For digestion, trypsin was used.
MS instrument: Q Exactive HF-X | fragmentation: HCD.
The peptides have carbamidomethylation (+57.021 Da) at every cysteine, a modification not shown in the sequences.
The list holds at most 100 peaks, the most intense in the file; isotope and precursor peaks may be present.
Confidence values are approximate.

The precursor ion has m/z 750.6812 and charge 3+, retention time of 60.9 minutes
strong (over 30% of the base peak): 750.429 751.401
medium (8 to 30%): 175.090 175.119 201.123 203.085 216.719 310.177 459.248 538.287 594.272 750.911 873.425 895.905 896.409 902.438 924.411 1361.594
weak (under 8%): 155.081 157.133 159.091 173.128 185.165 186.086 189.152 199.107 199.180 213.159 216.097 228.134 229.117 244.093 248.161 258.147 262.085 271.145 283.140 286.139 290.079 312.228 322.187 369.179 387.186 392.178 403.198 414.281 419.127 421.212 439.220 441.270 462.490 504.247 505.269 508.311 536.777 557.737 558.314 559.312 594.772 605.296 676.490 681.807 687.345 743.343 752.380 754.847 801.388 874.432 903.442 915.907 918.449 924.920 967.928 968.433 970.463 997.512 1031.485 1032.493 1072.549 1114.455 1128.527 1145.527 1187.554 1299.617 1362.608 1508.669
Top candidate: AMLSGPGQFSENETNEVHFR
Assignment confidence: 0.99
Mods: none; Monoisotopic mass: 2249.0171 Da; Error: +2.1 ppm; Explained intensity: 30%; Cleavages seen: 15 of 19; Neutral mass: 2249.022 Da; Residues whose order the peaks leave open: A1-M2, P6-Q8, S10-E11
Identified fragments: [(175.090, "a2"), (175.119, "y1"), (203.085, "b2"), (271.145, "y4-17^2+"), (283.140, "internal PGQ"), (322.187, "y2"), (403.198, "b4"), (459.248, "y3"), (558.314, "y4"), (687.345, "y5"), (754.847, "y12^2+"), (801.388, "y6"), (895.905, "y15^2+"), (896.409, "y15^2+ iso1"), (902.438, "y7"), (903.442, "y7 iso1"), (915.907, "y16-17^2+"), (924.411, "y16^2+"), (924.920, "y16^2+ iso1"), (967.928, "y17^2+"), (968.433, "y17^2+ iso1"), (1031.485, "y8"), (1032.493, "y8 iso1"), (1128.527, "y9-17"), (1145.527, "y9"), (1361.594, "y11"), (1362.608, "y11 iso1"), (1508.669, "y12")]